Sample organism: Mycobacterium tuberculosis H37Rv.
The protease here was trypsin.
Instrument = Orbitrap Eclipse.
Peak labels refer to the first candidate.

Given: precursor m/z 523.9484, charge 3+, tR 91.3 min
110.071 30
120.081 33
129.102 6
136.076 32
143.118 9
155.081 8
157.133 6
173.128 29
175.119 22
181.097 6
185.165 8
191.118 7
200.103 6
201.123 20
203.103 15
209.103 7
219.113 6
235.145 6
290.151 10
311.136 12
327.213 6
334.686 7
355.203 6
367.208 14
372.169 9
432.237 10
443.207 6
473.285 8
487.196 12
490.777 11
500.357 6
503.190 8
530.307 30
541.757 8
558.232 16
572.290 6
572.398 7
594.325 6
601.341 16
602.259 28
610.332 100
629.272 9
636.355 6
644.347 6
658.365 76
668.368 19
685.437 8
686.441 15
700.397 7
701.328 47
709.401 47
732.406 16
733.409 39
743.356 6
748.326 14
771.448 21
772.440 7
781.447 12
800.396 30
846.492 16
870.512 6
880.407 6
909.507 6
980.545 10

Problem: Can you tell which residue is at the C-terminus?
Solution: R, arginine.

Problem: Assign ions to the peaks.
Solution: 110.071 is immonium H, 136.076 is immonium Y, 175.119 is y1, 200.103 is b2, 311.136 is b3-NH3, 334.686 is y5 2+, 432.237 is y3, 490.777 is y8 2+, 572.290 is b5-H2O, 668.368 is y5, 781.447 is y6, 909.507 is y7, 980.545 is y8

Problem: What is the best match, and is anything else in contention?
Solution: QAQYVAQLHVWAR - very strong, 99%
Probably mixed in: HSYDVVVIGAGGAGLR/3 at m/z 524.28, with 473.285 is y5, 503.190 is b4, 530.307 is y6, 601.341 is y7, 602.259 is b5, 658.365 is y8, 701.328 is b6, 771.448 is y9, 800.396 is b7, 870.512 is y10